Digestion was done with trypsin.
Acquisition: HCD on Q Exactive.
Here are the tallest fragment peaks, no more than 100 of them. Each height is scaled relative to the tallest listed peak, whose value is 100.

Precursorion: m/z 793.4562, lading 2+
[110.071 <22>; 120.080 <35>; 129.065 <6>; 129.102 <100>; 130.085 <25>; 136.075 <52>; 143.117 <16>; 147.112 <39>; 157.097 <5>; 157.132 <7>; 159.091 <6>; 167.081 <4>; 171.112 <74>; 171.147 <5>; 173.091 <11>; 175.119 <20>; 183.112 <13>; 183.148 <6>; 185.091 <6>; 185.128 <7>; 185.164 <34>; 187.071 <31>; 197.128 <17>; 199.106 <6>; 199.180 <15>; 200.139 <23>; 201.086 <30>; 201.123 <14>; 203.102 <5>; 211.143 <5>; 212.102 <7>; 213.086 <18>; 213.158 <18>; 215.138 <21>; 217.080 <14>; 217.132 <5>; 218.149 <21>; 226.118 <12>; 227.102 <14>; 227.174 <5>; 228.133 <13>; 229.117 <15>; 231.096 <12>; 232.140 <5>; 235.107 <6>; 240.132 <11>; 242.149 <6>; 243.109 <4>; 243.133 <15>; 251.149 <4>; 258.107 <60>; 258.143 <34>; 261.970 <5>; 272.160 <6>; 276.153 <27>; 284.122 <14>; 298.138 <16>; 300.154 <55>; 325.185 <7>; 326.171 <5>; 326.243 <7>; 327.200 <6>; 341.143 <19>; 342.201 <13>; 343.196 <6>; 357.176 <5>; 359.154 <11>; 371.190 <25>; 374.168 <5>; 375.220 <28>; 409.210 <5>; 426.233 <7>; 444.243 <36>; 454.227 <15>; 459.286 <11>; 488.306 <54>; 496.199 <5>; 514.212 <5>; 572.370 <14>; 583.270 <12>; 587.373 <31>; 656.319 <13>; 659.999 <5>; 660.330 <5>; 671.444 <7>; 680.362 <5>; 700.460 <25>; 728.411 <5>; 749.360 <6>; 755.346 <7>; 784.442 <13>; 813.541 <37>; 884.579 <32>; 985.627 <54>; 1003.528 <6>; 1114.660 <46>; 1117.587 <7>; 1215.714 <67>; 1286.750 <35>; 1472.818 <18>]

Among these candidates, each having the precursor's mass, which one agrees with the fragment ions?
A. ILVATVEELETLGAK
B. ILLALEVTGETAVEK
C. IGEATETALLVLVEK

Answer: C, IGEATETALLVLVEK. Ion types: b and y; matched: 6 for A, 6 for B and 16 for C.

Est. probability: 0.99
Fragment assignments:
129.102  y1-H2O
130.085  y1-NH3
143.117  a2
147.112  y1
157.132  int. AL-CO
171.112  b2
173.091  int. AT
185.128  int. AL
185.164  int. LV-CO
187.071  int. GE
199.180  int. LL-CO
201.086  int. EA
201.123  int. VE-CO
203.102  int. TE-CO
213.086  int. TE-H2O
213.158  int. LV
227.174  int. LL
229.117  int. VE
231.096  int. TE
258.107  int. GEA
258.143  y2-H2O
272.160  a3
276.153  y2
300.154  b3
326.243  int. LLV
342.201  int. LVE
343.196  a4
359.154  int. GEAT
371.190  b4
375.220  y3
454.227  b5-H2O
488.306  y4
583.270  b6-H2O
587.373  y5
700.460  y6
755.346  b8-H2O
784.442  prec-H2O++
813.541  y7
884.579  y8
985.627  y9
1114.660  y10
1215.714  y11
1286.750  y12
1472.818  y14